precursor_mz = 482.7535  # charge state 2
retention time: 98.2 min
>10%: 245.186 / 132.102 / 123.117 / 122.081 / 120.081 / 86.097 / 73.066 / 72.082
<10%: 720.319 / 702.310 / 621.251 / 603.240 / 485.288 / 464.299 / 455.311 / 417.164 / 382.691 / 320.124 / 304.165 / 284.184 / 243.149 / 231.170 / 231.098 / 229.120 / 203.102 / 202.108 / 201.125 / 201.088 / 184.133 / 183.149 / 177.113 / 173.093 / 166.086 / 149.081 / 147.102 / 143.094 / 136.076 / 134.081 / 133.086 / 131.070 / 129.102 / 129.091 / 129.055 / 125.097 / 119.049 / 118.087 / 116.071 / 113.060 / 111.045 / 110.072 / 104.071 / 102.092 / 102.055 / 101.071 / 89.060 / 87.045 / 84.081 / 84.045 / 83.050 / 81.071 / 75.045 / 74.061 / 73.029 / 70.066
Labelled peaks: 132.102 [y(1) +L] | 245.186 [y(2) +L] | 231.098 [b(2) +TE] | 417.164 [b(4) +AD] | 621.251 [b(6) +GF] | 720.319 [b(7) +V] | 603.240 [b(6)-18] | 702.310 [b(7)-18] | 74.061 [a(1)] | 203.102 [a(2)] | 173.093 [internal-EA-28] | 201.088 [internal-EA] | 304.165 [internal-GFV] | 320.124 [internal-DGF] | 72.082 [imm. V] | 84.045 [imm. E-18] | 86.097 [imm. L/I] | 102.055 [imm. E] | 120.081 [imm. F]
Rank 1: TEADGFVLL
Posterior probability: 99%
Modifications: none; Formula: C44H69N9O15; Intensity explained: 52%; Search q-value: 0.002; Observed mass: 963.492 Da

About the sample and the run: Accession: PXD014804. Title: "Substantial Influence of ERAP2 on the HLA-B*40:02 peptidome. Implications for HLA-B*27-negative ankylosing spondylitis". In terms of species, the sample is from Homo sapiens. Sample conditions: strain: HMy2.C1R transfected with HLA-B*40:02; material: B lymphoblastoid cells; extract: HLA class I-bound peptides (W6/32 immunoaffinity, acid elution). Which protease was used? None; the peptides were measured undigested. Setup: Q Exactive, HCD.